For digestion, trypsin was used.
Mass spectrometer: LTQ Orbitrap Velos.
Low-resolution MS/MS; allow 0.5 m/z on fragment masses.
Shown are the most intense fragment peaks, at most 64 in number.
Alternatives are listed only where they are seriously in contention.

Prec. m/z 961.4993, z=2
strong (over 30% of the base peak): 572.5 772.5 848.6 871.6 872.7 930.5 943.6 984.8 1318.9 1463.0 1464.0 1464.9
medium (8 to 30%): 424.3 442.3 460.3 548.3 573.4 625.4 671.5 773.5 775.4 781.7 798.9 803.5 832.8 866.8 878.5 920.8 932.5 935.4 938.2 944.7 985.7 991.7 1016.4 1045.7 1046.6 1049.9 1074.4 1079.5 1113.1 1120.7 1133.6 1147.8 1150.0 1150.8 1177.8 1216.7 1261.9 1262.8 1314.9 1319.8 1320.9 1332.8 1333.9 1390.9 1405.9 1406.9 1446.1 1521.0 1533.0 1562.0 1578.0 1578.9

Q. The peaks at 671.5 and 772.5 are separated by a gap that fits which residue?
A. The residue mass of threonine (T) is 101.0, which matches the gap of 101.0.

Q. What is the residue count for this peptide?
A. Peptide length = 20 residues.

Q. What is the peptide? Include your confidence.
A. DGSTVGSGNYIVTVGLGTPK, probability 99%

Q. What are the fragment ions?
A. 442.3 is b(5)-H2O, 460.3 is b(5), 572.5 is y(6), 573.4 is y(6) isotope, 671.5 is y(7), 772.5 is y(8), 773.5 is y(8) isotope, 775.4 is b(9), 781.7 is y(16)^2+, 871.6 is y(9), 984.8 is y(10), 985.7 is y(10) isotope, 1133.6 is b(12)-NH3, 1147.8 is y(11), 1150.8 is b(12), 1261.9 is y(12), 1318.9 is y(13), 1319.8 is y(13) isotope, 1332.8 is b(14)-H2O, 1333.9 is b(14)-H2O isotope, 1390.9 is b(15)-NH3, 1405.9 is y(14), 1406.9 is y(14) isotope, 1463.0 is y(15), 1464.0 is y(15) isotope, 1521.0 is b(16), 1562.0 is y(16), 1578.0 is b(17), 1578.9 is b(17) isotope

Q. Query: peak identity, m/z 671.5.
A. The ion y(7) accounts for m/z 671.5: the last 7 residues (VGLGTPK), charge 1+.

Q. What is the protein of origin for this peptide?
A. Uncharacterized protein (POPTR_018G015100v4, A0A2K1WU74, Populus trichocarpa), residues 140 to 159 (not unique: other genes encoding it, 1).

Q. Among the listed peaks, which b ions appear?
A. b5, b9, b12, b16 and b17.